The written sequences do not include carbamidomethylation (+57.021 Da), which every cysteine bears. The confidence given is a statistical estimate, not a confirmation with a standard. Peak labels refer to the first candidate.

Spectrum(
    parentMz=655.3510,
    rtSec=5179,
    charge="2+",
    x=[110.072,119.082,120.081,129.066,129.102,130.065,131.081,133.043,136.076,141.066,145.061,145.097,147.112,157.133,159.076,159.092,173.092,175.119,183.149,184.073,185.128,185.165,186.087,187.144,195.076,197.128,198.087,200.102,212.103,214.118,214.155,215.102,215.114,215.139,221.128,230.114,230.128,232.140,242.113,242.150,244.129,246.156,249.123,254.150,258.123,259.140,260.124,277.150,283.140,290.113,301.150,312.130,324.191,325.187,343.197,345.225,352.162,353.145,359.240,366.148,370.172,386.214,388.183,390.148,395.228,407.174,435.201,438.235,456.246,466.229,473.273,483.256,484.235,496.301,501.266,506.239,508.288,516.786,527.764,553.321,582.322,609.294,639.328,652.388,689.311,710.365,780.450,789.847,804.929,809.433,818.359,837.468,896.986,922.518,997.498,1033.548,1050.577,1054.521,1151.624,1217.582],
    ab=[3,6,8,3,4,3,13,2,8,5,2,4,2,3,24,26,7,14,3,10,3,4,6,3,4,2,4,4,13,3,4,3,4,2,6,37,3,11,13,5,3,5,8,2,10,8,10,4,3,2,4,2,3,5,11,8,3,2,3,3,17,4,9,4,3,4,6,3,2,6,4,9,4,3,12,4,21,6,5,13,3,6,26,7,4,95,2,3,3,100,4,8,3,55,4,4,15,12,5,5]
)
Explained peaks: 131.081 = a2, 136.076 = Imm-Y, 141.066 = b2-H2O, 145.097 = int AT-CO, 159.076 = b2, 173.092 = int AT, 175.119 = y1, 212.103 = int TQ-H2O, 214.155 = int QL-CO, 215.114 = y2-NH3, 230.114 = int TQ, 232.140 = y2, 242.113 = b3-H2O, 242.150 = int QL, 260.124 = b3, 283.140 = int ATQ-H2O, 301.150 = int ATQ, 325.187 = int TQL-H2O, 343.197 = int TQL, 345.225 = y3, 366.148 = int AMY, 370.172 = b4-H2O, 388.183 = b4, 473.273 = a5, 483.256 = b5-H2O, 484.235 = b5-NH3, 501.266 = b5, 508.288 = y4, 582.322 = b6-H2O, 639.328 = y5, 710.365 = y6, 809.433 = y7, 922.518 = y8, 1033.548 = y9-NH3, 1050.577 = y9, 1151.624 = y10
Assignment: SATQLVAMYLGR [99%]
PTMs: none | Precursor mass error: +1.1 ppm | Explained intensity: 66% | Backbone bonds with an ion: 10 of 11 | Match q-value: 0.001 | Protein's organism: Phaffia rhodozyma | Measured neutral mass: 1308.687 Da | Specificity: one end was not made by the enzyme

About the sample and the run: Species: Phaffia rhodozyma. Experimental condition: strain: CBS 6938; genotype: wild type; material: cells; time: 12 h culture; extract: K-ε-GG ubiquitin remnant peptide enrichment. Enzyme: trypsin. Mass spectrometer: Q Exactive HF-X. Fragmentation method: HCD.